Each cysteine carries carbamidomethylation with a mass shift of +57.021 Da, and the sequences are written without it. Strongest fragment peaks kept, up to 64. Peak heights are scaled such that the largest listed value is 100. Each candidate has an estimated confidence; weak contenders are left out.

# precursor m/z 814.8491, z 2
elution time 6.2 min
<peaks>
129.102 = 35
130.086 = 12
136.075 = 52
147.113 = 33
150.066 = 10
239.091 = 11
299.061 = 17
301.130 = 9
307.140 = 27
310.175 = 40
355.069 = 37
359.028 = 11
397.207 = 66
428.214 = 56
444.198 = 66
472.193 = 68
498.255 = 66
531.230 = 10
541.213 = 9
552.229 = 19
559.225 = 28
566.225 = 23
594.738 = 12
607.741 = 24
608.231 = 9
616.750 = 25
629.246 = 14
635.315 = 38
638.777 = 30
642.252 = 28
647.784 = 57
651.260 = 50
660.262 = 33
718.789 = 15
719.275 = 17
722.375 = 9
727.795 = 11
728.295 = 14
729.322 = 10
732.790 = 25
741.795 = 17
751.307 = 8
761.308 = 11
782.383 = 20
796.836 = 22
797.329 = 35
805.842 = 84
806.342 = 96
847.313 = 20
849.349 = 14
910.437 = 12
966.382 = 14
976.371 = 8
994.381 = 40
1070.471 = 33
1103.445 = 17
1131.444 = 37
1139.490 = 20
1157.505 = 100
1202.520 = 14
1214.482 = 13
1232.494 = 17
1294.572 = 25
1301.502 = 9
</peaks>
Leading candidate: GGGYHSCQFHTSYK
Match confidence: 0.99
Modified residues: only the fixed ones; Monoisotopic mass: 1627.6838 Da; Precursor error: -0.1 ppm; Neutral mass: 1627.684 Da
Peak annotations: y1 +K 147.113 | y2 +Y 310.175 | y3 +S 397.207 | y4 +T 498.255 | y5 +H 635.315 | y6 +F 782.383 | y7 +Q 910.437 | y8 +C 1070.471 | y9 +S 1157.505 | y10 +H 1294.572 | y10(2+) 647.784 | y11(2+) +Y 729.322 | b5 472.193 | b6 +S 559.225 | b8 +CQ 847.313 | b9 +F 994.381 | b10 +H 1131.444 | b10(2+) 566.225 | b11 +T 1232.494 | b11(2+) 616.750 | b12(2+) +S 660.262 | b13(2+) +Y 741.795 | y1-H2O 129.102 | y1-NH3 130.086 | y9-H2O 1139.490 | y10-H2O(2+) 638.777 | b6-H2O 541.213 | b9-H2O 976.371 | b11-H2O 1214.482 | b11-H2O(2+) 607.741 | b11-NH3(2+) 608.231 | b12-H2O 1301.502 | b12-H2O(2+) 651.260 | b13-H2O(2+) 732.790 | a5 444.198 | a6 531.230 | a9 966.382 | a10 1103.445 | precursor-H2O(2+) 805.842 | precursor-NH3(2+) 806.342 | YH internal 301.130 | Y immonium 136.075

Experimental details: Proteins were digested with trypsin. These are HCD spectra.